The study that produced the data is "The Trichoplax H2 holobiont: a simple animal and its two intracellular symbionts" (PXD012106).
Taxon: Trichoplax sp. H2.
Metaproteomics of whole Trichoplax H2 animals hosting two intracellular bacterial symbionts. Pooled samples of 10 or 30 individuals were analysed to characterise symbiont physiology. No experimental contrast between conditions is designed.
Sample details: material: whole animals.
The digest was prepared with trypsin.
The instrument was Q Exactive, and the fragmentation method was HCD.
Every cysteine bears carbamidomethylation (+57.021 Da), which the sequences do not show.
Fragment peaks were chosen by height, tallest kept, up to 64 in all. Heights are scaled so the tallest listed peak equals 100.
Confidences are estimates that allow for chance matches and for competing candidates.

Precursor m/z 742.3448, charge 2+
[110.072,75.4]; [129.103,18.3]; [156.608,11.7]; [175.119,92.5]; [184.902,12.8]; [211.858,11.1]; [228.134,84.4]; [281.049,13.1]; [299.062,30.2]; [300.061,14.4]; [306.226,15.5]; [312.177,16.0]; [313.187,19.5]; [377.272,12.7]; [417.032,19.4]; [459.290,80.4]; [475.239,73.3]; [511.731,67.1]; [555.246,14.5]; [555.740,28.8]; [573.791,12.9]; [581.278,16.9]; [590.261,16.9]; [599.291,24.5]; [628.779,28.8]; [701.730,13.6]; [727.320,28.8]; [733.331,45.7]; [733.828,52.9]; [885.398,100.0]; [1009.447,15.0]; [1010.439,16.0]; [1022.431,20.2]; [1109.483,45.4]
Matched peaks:
175.119	y1
312.177	y2
475.239	y3
590.261	y4
727.320	y5
885.398	y7
511.731	y8^2
1109.483	y9
555.246	y9^2
628.779	y10^2
228.134	b2
599.291	b5
1009.447	b9
581.278	b5-H2O
733.331	prec-H2O^2
733.828	prec-NH3^2
110.072	Imm-H
Peptide: LNFSHGTHDYHR
Est. probability: 0.99
Mods: none; Precursor mass error: -0.1 ppm; Share of listed intensity explained: 69%; Bonds covered: 9 of 11; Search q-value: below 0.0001; Neutral mass: 1482.675 Da; Order not fixed by the main ion series: L1-N2, G6-T7